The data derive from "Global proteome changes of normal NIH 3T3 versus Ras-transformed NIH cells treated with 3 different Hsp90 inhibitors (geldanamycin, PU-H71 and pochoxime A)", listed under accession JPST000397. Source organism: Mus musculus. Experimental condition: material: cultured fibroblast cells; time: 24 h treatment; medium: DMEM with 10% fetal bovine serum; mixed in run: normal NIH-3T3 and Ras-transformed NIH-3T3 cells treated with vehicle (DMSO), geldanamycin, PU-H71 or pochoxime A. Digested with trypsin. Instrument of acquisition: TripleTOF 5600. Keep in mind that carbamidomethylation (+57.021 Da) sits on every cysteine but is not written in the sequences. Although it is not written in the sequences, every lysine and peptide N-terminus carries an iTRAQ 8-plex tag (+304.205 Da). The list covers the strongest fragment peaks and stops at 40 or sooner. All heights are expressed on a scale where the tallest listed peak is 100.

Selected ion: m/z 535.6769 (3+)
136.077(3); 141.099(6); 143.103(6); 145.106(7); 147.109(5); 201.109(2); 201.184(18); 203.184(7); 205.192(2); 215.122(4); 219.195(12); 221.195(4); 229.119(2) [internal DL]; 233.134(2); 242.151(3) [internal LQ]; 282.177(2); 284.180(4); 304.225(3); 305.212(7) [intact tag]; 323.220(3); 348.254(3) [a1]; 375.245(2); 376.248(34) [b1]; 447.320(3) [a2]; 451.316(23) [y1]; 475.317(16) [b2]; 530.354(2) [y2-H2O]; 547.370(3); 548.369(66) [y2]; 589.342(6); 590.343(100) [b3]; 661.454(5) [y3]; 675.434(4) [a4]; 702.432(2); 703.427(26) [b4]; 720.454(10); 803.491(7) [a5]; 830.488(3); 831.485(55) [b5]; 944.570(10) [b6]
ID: AVDLQILPK (prob. 0.99)
Modified residues: only the fixed ones
Chemical formula: C60[13C]14H129N17[15N]2O19
Calculated mass: 1604.0123 Da
Matched intensity: 76%
Bonds covered: 8 of 8
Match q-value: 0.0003
Precursor neutral mass: 1604.009 Da
Stretches of unproven order: none